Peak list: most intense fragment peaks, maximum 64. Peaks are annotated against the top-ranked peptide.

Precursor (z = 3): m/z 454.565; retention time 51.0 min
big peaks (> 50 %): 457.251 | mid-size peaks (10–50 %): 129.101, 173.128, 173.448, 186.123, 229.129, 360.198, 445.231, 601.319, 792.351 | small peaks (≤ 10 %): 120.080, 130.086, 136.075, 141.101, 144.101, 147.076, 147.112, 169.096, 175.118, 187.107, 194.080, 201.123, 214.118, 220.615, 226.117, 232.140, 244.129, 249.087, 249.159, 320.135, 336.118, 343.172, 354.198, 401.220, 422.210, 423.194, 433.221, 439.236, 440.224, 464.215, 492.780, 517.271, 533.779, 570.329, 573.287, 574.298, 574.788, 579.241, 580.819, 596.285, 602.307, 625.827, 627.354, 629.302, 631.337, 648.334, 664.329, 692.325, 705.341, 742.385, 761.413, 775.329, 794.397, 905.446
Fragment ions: 457.251: y4 | 229.129: y4^2 | 792.351: b7 | 186.123: a2 | 360.198: y3 | 136.075: immonium Y | 226.117: int(PQ) | 905.446: b8 | 440.224: y4-17 | 220.615: y4-17^2 | 175.118: y1 | 627.354: y6 | 232.140: y2 | 742.385: y7 | 214.118: b2 | 570.329: y5 | 343.172: y3-17 | 244.129: int(DK) | 574.788: y10^2 | 336.118: int(YDG) | 775.329: b7-17 | 464.215: int(KYDG) | 517.271: y9^2
Leading candidate: NVDKYDGIPQGR (0.90); alternatively DVNKYDGLPQGR (0.05)
Different peptides fit this precursor.
Calculated monoisotopic mass: 1360.6735 Da
Intensity explained: 55%
Bond coverage: 9 of 11
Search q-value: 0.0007
Observed mass: 1360.673 Da

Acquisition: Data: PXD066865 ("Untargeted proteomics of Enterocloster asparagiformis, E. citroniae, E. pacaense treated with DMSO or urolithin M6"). Conditions of this sample: material: cell lysate; treatment: vehicle (DMSO); time: 4 h. Proteolytic enzyme: trypsin. The mass spectrometer was Orbitrap Fusion.